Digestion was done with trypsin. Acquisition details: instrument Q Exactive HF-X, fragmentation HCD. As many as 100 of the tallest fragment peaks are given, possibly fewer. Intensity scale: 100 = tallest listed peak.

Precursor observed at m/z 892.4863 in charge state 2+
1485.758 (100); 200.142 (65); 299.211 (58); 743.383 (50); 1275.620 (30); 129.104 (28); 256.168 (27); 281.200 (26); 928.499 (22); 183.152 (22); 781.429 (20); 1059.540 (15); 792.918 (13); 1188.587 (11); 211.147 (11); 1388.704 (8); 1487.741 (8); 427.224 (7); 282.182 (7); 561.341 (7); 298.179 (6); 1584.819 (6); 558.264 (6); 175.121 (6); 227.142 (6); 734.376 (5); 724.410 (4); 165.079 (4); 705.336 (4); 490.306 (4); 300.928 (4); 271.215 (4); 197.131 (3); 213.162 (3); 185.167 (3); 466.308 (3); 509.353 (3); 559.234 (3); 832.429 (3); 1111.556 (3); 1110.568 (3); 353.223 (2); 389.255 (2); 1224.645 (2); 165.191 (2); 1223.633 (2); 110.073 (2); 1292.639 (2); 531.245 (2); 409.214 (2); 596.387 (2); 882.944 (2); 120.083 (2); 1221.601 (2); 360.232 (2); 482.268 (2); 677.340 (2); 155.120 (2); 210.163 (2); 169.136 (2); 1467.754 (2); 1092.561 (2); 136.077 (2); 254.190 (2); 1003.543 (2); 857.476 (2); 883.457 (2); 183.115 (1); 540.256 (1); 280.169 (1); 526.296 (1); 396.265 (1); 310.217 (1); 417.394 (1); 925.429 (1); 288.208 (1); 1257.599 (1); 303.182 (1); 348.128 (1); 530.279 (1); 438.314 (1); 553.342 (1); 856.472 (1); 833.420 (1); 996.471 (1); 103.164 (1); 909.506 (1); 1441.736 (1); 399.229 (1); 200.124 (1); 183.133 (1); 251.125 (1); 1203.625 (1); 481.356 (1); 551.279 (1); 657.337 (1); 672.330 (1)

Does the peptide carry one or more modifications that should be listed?
Modifications to report: none.

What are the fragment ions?
imm(F) at 120.083, imm(Y) at 136.077, internal VP-CO at 169.136, y1 at 175.121, b2-NH3 at 183.115, internal PL-CO at 183.152, internal VP at 197.131, b2 at 200.142, internal PL at 211.147, a3 at 271.215, internal PLS-H2O at 280.169, b3-H2O at 281.200, b3-NH3 at 282.182, y2 at 288.208, internal PLS at 298.179, b3 at 299.211, internal VPL at 310.217, internal SEM at 348.128, y3 at 389.255, b4 at 396.265, internal PLSE at 427.224, internal KVPL at 438.314, a5 at 481.356, y4 at 490.306, b5 at 509.353, y9++ at 530.279, internal PLSEM at 558.264, y5 at 561.341, b6 at 596.387, internal PLSEMF at 705.336, y6 at 724.410, y13-H2O++ at 734.376, y13++ at 743.383, y7 at 781.429, y14++ at 792.918, b8 at 856.472, y8 at 928.499, b9 at 1003.543, y9 at 1059.540, y10 at 1188.587, b11 at 1223.633, b11 13C at 1224.645, y11-H2O at 1257.599, y11 at 1275.620, y12 at 1388.704, y13-H2O at 1467.754, y13 at 1485.758, y14 at 1584.819

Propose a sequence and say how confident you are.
{"AKVPLSEMFGYATTLR": "99%"}
Probably co-isolated: VIFMAEGEILEDSTTK (2+), giving b2 at 213.162, b3 at 360.232, y10 at 1092.561, y11 at 1221.601, y12 at 1292.639